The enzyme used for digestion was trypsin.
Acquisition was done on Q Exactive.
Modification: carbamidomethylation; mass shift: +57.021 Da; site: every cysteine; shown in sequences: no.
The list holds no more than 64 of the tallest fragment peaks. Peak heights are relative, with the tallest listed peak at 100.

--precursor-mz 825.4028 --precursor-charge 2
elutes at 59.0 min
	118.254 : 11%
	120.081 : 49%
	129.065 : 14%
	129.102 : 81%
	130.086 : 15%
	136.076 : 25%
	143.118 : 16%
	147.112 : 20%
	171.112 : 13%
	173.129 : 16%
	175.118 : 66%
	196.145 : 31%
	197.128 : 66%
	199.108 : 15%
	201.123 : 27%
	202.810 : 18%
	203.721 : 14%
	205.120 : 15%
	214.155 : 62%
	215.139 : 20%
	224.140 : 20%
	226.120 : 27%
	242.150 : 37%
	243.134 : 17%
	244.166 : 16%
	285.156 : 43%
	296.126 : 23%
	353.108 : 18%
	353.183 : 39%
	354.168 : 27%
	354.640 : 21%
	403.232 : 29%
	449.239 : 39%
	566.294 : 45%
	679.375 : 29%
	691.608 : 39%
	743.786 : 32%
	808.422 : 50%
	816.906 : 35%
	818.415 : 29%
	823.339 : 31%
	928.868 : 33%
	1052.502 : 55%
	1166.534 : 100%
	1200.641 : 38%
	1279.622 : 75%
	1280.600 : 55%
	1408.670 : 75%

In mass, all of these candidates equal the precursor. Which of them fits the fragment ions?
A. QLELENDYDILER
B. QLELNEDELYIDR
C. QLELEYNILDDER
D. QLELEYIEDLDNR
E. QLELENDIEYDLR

Which one? B, QLELNEDELYIDR. In terms of matched b and y ions, the counts are 6 for A, 10 for B, 5 for C, 5 for D and 8 for E.

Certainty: high
Assignments:
* 136.076 = Y immonium
* 175.118 = y_1
* 214.155 = a_2
* 215.139 = int LE-CO
* 224.140 = b_2-H2O
* 242.150 = b_2
* 243.134 = int LE
* 353.183 = b_3-H2O
* 354.168 = b_3-NH3
* 403.232 = y_3
* 566.294 = y_4
* 679.375 = y_5
* 808.422 = y_6
* 816.906 = p-NH3++
* 1052.502 = y_8
* 1166.534 = y_9
* 1279.622 = y_10
* 1408.670 = y_11